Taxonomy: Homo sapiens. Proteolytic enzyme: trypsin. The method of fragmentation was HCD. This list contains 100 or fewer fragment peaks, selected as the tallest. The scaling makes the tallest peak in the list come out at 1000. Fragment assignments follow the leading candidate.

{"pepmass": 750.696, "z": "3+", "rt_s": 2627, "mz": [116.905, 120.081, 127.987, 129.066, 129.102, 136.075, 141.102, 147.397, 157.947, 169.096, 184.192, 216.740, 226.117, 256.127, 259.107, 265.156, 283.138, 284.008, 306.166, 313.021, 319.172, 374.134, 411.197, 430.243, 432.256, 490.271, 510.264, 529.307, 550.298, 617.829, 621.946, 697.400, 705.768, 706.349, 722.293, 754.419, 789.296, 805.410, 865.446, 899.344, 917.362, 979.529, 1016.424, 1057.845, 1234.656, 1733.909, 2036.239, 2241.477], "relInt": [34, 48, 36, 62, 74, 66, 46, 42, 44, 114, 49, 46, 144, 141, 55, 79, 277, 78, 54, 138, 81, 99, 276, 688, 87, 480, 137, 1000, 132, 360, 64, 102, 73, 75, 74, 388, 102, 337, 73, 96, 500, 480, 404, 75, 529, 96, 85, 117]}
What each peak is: 120.081 = imm(F); 129.102 = y1-H2O; 141.102 = internal PA-CO; 169.096 = internal PA; 226.117 = internal PQ; 256.127 = internal PAS; 259.107 = b2-H2O; 265.156 = y4++; 283.138 = internal PGQ; 374.134 = b3-H2O; 411.197 = internal PGQQ; 430.243 = y3; 490.271 = y9++; 510.264 = internal PGQQV; 529.307 = y4; 550.298 = internal PQGPAV; 617.829 = y12++; 697.400 = y6; 754.419 = y7; 789.296 = b7; 865.446 = y8-NH3; 899.344 = b8-H2O; 917.362 = b8; 979.529 = y9; 1016.424 = b9; 1234.656 = y12
Plausible peptides: {"EFDDPGQQVPASPQGPAVPWK": 0.90}
Calculated mass: 2249.0753 Da; Share of listed intensity explained: 79%; Cleavages seen: 8 of 20; Protein match: Zinc finger protein 397 (ZNF397, Q8NF99); Protein positions: 131-151; Species: Homo sapiens; Neutral mass: 2249.066 Da